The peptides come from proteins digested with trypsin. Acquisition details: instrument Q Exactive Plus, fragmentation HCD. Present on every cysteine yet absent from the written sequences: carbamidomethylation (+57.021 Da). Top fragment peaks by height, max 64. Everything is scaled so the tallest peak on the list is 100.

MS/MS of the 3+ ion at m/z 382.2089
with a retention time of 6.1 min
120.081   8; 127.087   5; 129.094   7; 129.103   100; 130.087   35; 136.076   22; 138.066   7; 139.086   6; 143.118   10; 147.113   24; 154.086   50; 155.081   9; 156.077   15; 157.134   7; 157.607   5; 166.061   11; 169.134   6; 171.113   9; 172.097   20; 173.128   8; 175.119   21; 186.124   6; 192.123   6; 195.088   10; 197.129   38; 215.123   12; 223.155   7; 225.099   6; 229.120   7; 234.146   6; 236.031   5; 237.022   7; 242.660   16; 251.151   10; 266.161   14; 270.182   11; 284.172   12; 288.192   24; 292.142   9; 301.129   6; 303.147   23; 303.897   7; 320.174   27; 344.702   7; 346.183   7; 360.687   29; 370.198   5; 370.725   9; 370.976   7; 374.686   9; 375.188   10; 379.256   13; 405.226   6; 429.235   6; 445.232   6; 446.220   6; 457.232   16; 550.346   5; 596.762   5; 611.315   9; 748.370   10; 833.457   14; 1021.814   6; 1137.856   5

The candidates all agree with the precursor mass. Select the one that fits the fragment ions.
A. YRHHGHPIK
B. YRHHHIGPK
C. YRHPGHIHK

C - YRHPGHIHK.

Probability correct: 99%
Assigned peaks: 147.113 = y1+; 284.172 = y2+; 344.702 = y6++; 320.174 = b2+; 457.232 = b3+; 229.120 = b3++; 611.315 = b5+; 748.370 = b6+; 374.686 = b6++; 129.103 = y1-H2O+; 130.087 = y1-NH3+; 266.161 = y2-H2O+; 303.147 = b2-NH3+; 429.235 = a3+; 292.142 = internal HPG; 405.226 = internal PGHI; 445.232 = internal GHIH; 136.076 = imm Y